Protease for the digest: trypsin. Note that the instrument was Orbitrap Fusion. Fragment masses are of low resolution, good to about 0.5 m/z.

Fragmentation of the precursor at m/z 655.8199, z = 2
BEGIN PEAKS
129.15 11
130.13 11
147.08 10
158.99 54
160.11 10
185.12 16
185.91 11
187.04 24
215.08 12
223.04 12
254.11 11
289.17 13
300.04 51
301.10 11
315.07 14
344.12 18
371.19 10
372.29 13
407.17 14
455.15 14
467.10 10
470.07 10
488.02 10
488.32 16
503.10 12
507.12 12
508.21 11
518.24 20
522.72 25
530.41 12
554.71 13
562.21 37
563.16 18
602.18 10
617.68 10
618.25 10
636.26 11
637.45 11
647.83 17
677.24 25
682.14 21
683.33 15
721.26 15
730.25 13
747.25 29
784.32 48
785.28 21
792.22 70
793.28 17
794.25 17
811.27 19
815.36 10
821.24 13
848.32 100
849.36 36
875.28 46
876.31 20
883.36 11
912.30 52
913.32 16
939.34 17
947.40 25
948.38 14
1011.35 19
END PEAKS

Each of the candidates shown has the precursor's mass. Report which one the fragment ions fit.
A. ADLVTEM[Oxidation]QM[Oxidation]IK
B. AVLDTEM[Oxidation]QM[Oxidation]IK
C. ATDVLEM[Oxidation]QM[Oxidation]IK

ADLVTEM[Oxidation]QM[Oxidation]IK (A). In terms of matched b and y ions, the counts are 9 for A, 5 for B and 4 for C.

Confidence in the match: 0.99
Annotation: 147.08 is y1 | 158.99 is a2 | 187.04 is b2 | 300.04 is b3 | 371.19 is a4 | 407.17 is y3 | 682.14 is y5 | 794.25 is y6-NH3 | 811.27 is y6 | 912.30 is y7 | 913.32 is y7 M+1 | 1011.35 is y8